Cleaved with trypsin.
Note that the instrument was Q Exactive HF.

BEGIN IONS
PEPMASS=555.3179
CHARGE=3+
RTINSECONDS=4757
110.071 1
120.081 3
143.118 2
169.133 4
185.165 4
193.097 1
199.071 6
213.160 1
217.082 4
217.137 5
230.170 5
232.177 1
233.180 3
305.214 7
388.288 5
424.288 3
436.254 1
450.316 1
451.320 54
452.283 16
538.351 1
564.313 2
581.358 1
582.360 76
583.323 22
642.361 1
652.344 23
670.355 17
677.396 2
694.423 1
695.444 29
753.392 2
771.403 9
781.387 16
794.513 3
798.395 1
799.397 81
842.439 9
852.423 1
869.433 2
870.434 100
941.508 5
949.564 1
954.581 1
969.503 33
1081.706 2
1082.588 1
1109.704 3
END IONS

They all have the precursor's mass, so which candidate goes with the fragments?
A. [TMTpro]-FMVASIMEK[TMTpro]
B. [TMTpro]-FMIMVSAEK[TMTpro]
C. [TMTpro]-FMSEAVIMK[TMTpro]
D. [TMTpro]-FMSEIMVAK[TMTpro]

C: [TMTpro]-FMSEAVIMK[TMTpro]. In terms of matched b and y ions, the counts are 3 for A, 3 for B, 11 for C and 5 for D.

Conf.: 0.99
Peak labels: 120.081 F immonium, 185.165 int VI-CO, 199.071 int SE-H2O, 213.160 int VI, 217.082 int SE, 305.214 intact tag, 424.288 a1, 451.320 y1, 452.283 b1, 582.360 y2, 583.323 b2, 642.361 a3, 652.344 b3-H2O, 670.355 b3, 695.444 y3, 771.403 a4, 781.387 b4-H2O, 794.513 y4, 799.397 b4, 842.439 a5, 852.423 b5-H2O, 870.434 b5, 941.508 a6, 969.503 b6, 1082.588 b7